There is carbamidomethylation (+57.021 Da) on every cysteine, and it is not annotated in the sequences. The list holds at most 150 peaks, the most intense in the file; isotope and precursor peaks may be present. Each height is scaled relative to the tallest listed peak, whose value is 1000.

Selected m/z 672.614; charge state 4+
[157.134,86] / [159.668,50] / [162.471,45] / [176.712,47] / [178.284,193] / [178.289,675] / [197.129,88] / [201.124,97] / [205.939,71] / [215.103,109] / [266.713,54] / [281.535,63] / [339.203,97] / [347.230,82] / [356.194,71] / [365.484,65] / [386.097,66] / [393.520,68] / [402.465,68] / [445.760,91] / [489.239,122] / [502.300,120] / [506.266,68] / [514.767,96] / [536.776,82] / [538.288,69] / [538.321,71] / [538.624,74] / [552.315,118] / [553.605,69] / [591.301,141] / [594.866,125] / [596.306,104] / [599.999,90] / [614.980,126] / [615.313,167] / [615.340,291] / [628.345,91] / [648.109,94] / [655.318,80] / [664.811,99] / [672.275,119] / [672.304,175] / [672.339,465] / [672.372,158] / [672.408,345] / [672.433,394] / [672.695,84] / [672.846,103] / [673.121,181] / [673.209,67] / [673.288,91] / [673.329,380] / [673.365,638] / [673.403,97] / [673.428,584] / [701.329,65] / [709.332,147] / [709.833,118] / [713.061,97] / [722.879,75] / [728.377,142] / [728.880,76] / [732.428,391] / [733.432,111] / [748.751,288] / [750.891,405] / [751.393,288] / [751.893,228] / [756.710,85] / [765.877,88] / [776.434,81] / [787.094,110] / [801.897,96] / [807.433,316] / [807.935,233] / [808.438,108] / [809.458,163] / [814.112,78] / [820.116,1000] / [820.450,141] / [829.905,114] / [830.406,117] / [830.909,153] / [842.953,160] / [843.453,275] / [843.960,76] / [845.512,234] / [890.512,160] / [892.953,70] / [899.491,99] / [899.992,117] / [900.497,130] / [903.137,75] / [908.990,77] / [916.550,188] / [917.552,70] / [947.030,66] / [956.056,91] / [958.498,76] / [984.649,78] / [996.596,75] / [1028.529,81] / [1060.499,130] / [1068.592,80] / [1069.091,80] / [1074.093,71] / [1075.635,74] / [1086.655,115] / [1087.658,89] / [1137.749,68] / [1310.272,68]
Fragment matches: 347.230 y3+ +LSK; 732.428 y7+; 845.512 y8+ +L; 916.550 y9+ +A; 1086.655 y11+ +GL; 709.332 b13++; 765.877 b14++ +L; 829.905 b16++ +AG; 664.811 b12-H2O++; 709.833 b13++ iso1; 733.432 y7+ iso1; 830.406 b16++ iso1; 830.909 b16++ iso2; 917.552 y9+ iso1; 1087.658 y11+ iso1
Proposed sequence: NPFHPFATFDTAALAGLALGQTVLSK (90%)
Modifications: none; Calculated monoisotopic mass: 2686.4119 Da; Share of listed intensity explained: 13%; Cleavages seen: 8 of 25; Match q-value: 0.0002; Source protein: Ribonuclease T (rnt, P66682); Location: 141-166; Protein's organism: Escherichia coli

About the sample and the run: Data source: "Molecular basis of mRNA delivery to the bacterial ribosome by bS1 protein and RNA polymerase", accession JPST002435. Taxonomy: Escherichia coli. Sample conditions: fraction: peptide SEC fraction 6. The protease used was trypsin. Setup: Orbitrap Fusion Lumos, HCD.